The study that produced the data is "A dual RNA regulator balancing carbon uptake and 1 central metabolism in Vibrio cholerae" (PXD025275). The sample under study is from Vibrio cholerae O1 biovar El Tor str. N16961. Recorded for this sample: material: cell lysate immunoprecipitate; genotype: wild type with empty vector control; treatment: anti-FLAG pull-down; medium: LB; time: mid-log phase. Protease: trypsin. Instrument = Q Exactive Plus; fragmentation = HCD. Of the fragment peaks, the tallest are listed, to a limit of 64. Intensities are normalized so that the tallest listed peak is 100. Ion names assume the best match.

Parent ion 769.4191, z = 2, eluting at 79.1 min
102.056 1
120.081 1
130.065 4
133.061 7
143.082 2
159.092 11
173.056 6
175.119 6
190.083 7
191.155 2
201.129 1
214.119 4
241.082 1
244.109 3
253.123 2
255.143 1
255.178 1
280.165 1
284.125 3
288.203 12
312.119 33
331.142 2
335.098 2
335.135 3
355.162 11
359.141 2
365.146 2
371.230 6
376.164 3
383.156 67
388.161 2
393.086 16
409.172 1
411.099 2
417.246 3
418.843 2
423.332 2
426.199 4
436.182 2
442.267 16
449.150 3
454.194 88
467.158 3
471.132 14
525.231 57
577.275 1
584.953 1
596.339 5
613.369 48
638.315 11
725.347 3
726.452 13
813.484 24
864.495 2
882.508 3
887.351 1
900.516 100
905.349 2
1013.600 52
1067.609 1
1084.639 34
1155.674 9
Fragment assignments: y1 at 175.119 | y2 at 288.203 | y3 at 417.246 | y5 at 613.369 | y6 at 726.452 | y7 at 813.484 | y8 at 900.516 | y9 at 1013.600 | y10 at 1084.639 | y11 at 1155.674 | b2 at 241.082 | b3 at 312.119 | b4 at 383.156 | b5 at 454.194 | b6 at 525.231 | b7 at 638.315 | b8 at 725.347 | y5-NH3 at 596.339 | y8-H2O at 882.508 | y10-NH3 at 1067.609 | b4-H2O at 365.146 | b5-H2O at 436.182 | a3 at 284.125 | a4 at 355.162 | a5 at 426.199 | int AA at 143.082 | int AAA at 214.119 | imm. E at 102.056
Rank 1: [-17.0265]-QEAAAAISSLPVELR
Reliability: probable
Close rivals: -
Modified residues: cyclisation to pyroglutamate on the N-terminus; Elemental formula: C67H112N18O23; Theoretical neutral mass: 1536.8148 Da; Mass error: +5.8 ppm; Bonds covered: 12 of 14; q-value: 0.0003; From protein: DamX-related protein (VC_A0573, Q9KM16); Position in protein: 157-171; Organism: Vibrio cholerae; Observed mass: 1536.824 Da; Residues whose order the peaks leave open: Q1-E2, P11-V12